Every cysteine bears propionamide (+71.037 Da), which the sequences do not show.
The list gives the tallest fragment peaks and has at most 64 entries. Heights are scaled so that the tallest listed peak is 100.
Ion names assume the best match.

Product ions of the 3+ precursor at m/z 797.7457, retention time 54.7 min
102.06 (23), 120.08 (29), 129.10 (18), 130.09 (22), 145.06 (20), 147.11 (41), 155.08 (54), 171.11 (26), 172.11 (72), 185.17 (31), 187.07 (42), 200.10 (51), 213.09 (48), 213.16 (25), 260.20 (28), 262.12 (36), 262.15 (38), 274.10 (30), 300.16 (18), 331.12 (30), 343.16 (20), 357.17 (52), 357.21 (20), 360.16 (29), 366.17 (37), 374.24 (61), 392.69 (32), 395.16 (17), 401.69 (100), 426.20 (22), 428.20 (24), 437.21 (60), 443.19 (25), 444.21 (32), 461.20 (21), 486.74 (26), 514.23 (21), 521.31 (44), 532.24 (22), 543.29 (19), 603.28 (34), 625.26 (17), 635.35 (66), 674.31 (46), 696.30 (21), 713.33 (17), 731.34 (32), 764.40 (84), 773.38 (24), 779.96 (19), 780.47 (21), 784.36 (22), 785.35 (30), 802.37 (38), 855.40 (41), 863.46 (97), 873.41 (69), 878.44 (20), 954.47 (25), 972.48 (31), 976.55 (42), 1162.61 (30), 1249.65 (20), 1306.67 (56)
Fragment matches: 147.11 is y1 +K; 260.20 is y2 +L; 374.24 is y3 +N; 521.31 is y4 +F; 635.35 is y5 +N; 764.40 is y6 +E; 863.46 is y7 +V; 976.55 is y8 +I; 1162.61 is y10 +GE; 1249.65 is y11 +S; 1306.67 is y12 +G; 200.10 is b2 +QA; 731.34 is b7; 802.37 is b8 +A; 873.41 is b9 +A; 972.48 is b10 +V; 129.10 is y1-H2O; 130.09 is y1-NH3; 357.21 is y3-NH3; 395.16 is b4-NH3; 713.33 is b7-H2O; 784.36 is b8-H2O; 785.35 is b8-NH3; 855.40 is b9-H2O; 954.47 is b10-H2O; 172.11 is a2; 145.06 is internal GS; 171.11 is internal AV; 185.17 is internal VL-CO; 187.07 is internal GE; 213.09 is internal PD; 213.16 is internal VL; 262.12 is internal NF; 274.10 is internal SGE; 300.16 is internal GEI; 331.12 is internal GSGE; 343.16 is internal VEN; 360.16 is internal PDF; 461.20 is internal PDFT; 532.24 is internal PDFTA; 603.28 is internal PDFTAA; 102.06 is imm. E; 120.08 is imm. F
What it could be:
#1 QAPDFTAAAVLGSGEIVENFNLK, probability 0.99
Mods: none | Intensity explained: 69% | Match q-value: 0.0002 | Observed mass: 2390.215 Da | Order not shown by the fragments: Q1-A2, P3-A7, G14-E15

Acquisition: Digestion protease: trypsin. MS instrument: Q Exactive.